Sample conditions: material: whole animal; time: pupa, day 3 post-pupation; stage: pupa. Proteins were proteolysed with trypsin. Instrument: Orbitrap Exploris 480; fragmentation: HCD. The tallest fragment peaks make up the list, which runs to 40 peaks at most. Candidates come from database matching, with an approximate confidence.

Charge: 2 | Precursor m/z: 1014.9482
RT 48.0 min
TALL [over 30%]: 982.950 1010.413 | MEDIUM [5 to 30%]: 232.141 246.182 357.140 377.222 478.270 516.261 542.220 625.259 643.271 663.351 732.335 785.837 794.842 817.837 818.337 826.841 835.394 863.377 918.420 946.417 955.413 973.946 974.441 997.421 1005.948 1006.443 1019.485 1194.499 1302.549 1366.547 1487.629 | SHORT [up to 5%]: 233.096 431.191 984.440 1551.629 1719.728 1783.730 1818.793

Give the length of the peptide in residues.
The peptide has 18 residues.

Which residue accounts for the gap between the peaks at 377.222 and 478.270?
Here the gap is 101.048, a match for threonine (T) with its residue mass of 101.048.

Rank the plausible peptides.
{"RVMESEMM[Oxidation]PSGDGQTMVK": "strong"}

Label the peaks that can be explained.
233.096 (int. TM) | 246.182 (y2) | 357.140 (int. PSGD) | 377.222 (y3) | 478.270 (y4) | 516.261 (b4) | 542.220 (int. PSGDGQ) | 663.351 (y6) | 732.335 (b6) | 817.837 (b15-H2O^2) | 818.337 (b15-H2O^2 iso1) | 826.841 (b15^2) | 835.394 (y8) | 863.377 (b7) | 946.417 (b8-CH4SO) | 982.950 (precursor-CH4SO^2) | 1005.948 (precursor-H2O^2) | 1006.443 (precursor-NH3^2) | 1010.413 (b8) | 1019.485 (y10) | 1194.499 (b10) | 1302.549 (b12-CH4SO) | 1366.547 (b12) | 1487.629 (b14-CH4SO) | 1551.629 (b14) | 1719.728 (b16-CH4SO) | 1783.730 (b16) | 1818.793 (b17-CH4SO)

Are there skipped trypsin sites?
1 altogether: after R1.

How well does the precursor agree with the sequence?
Error +1.7 ppm vs. calculated m/z 1014.9465.